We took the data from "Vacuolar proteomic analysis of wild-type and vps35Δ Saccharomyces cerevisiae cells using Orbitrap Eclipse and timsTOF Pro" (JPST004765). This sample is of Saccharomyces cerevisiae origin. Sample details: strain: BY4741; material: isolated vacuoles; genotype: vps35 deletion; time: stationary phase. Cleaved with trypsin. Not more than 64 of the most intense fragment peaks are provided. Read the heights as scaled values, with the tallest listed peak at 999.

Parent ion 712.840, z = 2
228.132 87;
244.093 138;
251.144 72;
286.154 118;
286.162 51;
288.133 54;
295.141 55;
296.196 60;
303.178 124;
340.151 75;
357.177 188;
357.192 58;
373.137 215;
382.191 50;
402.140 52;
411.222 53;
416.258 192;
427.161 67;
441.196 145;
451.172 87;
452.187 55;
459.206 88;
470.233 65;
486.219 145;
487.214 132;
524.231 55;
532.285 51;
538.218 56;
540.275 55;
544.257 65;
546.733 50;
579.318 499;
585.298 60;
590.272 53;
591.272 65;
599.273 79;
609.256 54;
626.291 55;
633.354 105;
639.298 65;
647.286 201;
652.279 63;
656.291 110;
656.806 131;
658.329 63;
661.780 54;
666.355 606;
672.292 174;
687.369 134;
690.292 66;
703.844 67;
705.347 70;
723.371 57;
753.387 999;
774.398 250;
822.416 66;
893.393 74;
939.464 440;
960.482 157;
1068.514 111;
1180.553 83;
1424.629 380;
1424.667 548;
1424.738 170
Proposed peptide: LNEEWSSYLQR [very strong, 99%]
Modifications: none | Calculated monoisotopic mass: 1423.6732 Da | Bond coverage: 9 of 10 | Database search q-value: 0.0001 | From protein: Cell cycle protein kinase DBF2 (DBF2, P22204) | Location: 150-160 | Protein's organism: Saccharomyces cerevisiae | Precursor neutral mass: 1423.665 Da | Order not shown by the fragments: Q10-R11
Assigned peaks: 753.387 y(6)+, 666.355 y(5)+, 1424.667 precursor+, 579.318 y(4)+, 939.464 y(7)+, 373.137 NEE internal, 647.286 y(10)-H2O++, 416.258 y(3)+, 357.177 b(3)+, 672.292 b(5)+, 486.219 b(4)+, 244.093 NE internal, 303.178 y(2)+, 286.154 y(2)-NH3+, 1068.514 y(8)+, 656.291 y(10)++, 228.132 b(2)+, 599.273 y(9)++, 340.151 b(3)-NH3+, 703.844 precursor-H2O++, 470.233 y(7)++, 590.272 y(9)-H2O++